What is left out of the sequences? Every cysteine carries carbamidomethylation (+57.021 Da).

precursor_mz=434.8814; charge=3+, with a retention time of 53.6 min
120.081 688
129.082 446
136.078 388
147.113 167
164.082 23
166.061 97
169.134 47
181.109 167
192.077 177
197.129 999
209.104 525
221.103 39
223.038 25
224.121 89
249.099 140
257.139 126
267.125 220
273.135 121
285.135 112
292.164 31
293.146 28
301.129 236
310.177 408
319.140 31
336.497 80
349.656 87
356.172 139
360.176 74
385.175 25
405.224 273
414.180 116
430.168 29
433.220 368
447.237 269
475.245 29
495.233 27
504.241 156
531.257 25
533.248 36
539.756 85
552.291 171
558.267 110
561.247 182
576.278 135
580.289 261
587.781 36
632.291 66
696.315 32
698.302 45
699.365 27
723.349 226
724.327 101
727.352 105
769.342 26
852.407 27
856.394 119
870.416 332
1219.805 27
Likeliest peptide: [Gln->pyro-Glu]-QIAHFFEHYK
Probability: 0.99
Chemical formula: C64H83N15O15; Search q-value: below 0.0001; From protein: Inorganic pyrophosphatase (ppa, Q57AR2); Residues: 134-143; Organism: Brucella abortus; Neutral mass: 1301.622 Da; Order not shown by the fragments: Q1-I2
Peak annotations: imm F (120.081); y(1) (147.113); internal-AH-CO (181.109); a(2) (197.129); internal-AH (209.104); y(3)²⁺ (224.121); internal-HF-CO (257.139); internal-HY-CO (273.135); internal-HF (285.135); y(2)-H2O (292.164); y(2)-NH3 (293.146); internal-HY (301.129); y(2) (310.177); y(7)³⁺ (336.497); internal-AHF (356.172); y(8)³⁺ (360.176); a(4) (405.224); internal-FEH (414.180); b(4) (433.220); y(3) (447.237); y(7)-H2O²⁺ (495.233); y(7)²⁺ (504.241); y(8)²⁺ (539.756); a(5) (552.291); y(4)-H2O (558.267); internal-HFFE (561.247); y(4) (576.278); b(5) (580.289); a(6) (699.365); y(5) (723.349); b(6) (727.352); y(6)-H2O (852.407); b(7) (856.394); y(6) (870.416)

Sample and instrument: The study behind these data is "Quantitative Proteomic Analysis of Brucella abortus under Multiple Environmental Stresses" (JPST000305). Organism: Brucella abortus. The sample: strain: 104-M; material: cells. Proteolytic enzyme: trypsin. Instrument: Q Exactive.